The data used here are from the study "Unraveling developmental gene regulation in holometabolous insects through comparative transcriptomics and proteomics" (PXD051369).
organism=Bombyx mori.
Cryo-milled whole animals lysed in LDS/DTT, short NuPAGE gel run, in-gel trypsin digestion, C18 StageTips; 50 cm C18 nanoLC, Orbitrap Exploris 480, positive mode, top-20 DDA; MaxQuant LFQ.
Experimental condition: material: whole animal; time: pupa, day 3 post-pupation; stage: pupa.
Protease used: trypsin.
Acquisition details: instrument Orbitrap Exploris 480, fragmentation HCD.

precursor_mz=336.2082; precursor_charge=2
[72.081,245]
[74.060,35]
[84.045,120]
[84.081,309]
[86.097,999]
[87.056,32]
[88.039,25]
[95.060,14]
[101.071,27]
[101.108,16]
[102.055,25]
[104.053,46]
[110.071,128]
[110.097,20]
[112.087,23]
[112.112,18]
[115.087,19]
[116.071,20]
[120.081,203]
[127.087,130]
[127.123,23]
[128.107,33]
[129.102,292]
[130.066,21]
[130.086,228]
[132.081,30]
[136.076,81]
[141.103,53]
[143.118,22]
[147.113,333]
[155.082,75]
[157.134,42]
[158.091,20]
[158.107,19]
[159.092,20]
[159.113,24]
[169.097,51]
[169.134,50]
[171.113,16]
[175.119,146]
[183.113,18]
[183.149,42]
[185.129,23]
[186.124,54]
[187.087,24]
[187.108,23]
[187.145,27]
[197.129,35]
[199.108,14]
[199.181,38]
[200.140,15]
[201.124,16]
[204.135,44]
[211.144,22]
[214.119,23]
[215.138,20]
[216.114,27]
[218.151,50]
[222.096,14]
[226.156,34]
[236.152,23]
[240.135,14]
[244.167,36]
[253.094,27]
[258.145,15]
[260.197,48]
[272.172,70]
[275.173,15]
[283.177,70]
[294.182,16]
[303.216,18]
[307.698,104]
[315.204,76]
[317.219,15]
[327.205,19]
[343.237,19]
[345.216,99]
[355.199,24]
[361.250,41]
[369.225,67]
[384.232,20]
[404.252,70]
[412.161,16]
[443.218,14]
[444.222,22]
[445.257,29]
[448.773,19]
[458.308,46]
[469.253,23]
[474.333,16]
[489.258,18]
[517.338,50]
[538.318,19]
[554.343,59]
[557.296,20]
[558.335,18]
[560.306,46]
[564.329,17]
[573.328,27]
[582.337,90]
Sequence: GPISGIK, 99%
Mods: none
Formula: C30H54N8O9
Calculated monoisotopic mass: 670.4014 Da
Share of listed intensity explained: 45%
Backbone bonds with an ion: 6 of 6
Taxon: Bombyx mori
Annotated peaks: y1 = 147.11, y2 = 260.20, y3 = 317.22, y4 = 404.25, y5 = 517.34, y6 2+ = 307.70, b2 = 155.08, b4 = 355.20, y1-H2O = 129.10, y1-NH3 = 130.09, a2 = 127.09, prec-H2O 2+ = 327.21, int. ISG-H2O = 240.14, int. ISG = 258.15, imm K-NH3 = 84.08, imm L/I = 86.10, imm K = 101.11